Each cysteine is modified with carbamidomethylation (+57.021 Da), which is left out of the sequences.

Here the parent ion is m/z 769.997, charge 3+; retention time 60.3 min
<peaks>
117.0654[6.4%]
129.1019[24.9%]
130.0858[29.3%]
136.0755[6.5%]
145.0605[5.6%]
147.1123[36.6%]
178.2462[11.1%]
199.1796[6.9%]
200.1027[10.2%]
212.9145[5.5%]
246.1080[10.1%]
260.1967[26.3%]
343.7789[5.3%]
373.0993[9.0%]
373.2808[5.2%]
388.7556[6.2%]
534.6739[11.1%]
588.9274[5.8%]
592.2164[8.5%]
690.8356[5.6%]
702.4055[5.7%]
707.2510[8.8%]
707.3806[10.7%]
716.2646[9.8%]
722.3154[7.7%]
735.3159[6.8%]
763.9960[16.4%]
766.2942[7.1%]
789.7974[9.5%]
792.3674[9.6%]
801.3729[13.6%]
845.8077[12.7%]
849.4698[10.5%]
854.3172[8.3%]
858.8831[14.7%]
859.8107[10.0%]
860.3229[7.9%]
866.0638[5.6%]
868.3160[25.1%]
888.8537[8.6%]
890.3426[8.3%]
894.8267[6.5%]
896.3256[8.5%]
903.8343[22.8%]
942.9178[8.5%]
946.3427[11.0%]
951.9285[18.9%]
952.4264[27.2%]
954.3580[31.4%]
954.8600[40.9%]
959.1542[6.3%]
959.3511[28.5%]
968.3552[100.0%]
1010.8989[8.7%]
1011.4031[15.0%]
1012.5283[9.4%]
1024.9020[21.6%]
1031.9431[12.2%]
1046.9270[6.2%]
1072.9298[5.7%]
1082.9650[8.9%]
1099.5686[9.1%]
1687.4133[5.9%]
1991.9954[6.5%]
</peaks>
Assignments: no assignments
Shortlist: not identified

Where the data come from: Species: Prevotella intermedia ATCC 25611 = DSM 20706. Sample conditions: strain: ATCC 25611. Proteins were proteolysed with trypsin. Acquisition instrument: Orbitrap Fusion Lumos.